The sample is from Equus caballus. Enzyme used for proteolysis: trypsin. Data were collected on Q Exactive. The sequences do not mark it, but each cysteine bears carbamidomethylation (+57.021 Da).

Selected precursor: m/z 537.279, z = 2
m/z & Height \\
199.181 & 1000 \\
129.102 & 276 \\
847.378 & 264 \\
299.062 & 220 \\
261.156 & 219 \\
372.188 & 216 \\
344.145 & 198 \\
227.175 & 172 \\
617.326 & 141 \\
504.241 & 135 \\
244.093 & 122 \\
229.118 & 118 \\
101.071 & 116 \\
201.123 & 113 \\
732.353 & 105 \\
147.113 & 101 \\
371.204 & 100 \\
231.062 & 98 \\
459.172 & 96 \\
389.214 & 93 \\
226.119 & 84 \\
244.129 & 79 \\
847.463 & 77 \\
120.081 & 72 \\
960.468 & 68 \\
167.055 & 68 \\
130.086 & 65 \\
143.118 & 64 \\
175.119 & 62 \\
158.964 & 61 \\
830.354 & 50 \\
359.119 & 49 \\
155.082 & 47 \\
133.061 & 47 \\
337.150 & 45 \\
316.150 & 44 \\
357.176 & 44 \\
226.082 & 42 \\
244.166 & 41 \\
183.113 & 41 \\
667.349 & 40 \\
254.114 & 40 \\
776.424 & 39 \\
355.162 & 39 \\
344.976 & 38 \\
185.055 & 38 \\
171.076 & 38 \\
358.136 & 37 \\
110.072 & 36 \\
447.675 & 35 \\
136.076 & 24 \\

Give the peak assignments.
101.071 Imm-Q, 129.102 y1-H2O, 130.086 y1-NH3, 147.113 y1, 199.181 a2, 201.123 LD-CO internal, 227.175 b2, 229.118 LD internal, 231.062 DD internal, 244.093 DQ internal, 244.129 y2-NH3, 261.156 y2, 344.145 LDD internal, 357.176 LDQ internal, 358.136 DQN internal, 371.204 y3-H2O, 372.188 y3-NH3, 389.214 y3, 459.172 DDLD internal, 504.241 y4, 617.326 y5, 732.353 y6, 830.354 y7-NH3, 847.378 y7, 960.468 y8

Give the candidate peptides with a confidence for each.
#1 LLDDLDQNK [very strong]